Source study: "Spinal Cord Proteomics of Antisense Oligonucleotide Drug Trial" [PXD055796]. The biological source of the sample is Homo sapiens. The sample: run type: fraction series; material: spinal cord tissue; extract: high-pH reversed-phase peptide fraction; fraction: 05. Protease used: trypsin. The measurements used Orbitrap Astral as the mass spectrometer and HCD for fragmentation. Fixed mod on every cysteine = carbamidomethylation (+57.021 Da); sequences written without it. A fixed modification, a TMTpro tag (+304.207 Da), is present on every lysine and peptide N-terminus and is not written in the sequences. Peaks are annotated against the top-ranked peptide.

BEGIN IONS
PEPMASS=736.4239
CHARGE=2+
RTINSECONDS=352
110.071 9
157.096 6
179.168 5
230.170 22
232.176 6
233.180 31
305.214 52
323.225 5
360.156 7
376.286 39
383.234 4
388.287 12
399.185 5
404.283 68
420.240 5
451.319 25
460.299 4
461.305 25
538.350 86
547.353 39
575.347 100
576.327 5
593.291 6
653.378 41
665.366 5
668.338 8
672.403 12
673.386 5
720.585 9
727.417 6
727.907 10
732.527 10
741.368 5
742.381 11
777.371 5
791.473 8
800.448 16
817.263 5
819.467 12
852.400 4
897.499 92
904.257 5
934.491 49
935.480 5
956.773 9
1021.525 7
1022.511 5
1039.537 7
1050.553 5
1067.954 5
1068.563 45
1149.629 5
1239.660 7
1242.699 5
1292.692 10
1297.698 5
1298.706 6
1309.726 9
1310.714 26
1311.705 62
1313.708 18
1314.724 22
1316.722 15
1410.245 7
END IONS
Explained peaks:
m/z 451.32: y1
m/z 538.35: y2
m/z 653.38: y3
m/z 800.45: y4
m/z 897.50: y5
m/z 1068.56: y7
m/z 404.28: b1
m/z 461.31: b2
m/z 575.35: b3
m/z 672.40: b4
m/z 819.47: b5
m/z 934.49: b6
m/z 1021.53: b7
m/z 1050.55: y7-H2O
m/z 376.29: a1
m/z 547.35: a3
m/z 791.47: a5
m/z 727.42: p-H2O^2
m/z 727.91: p-NH3^2
m/z 360.16: internal-PFD
m/z 305.21: cleaved tag
Peptide call: VGNPFDSK, 99%
Modified residues: only the fixed ones; Bond coverage: 7 of 7; Protein: Aldehyde dehydrogenase, mitochondrial (ALDH2, P05091); Species: Homo sapiens; Precursor neutral mass: 1470.833 Da; Termini: one end was not made by the enzyme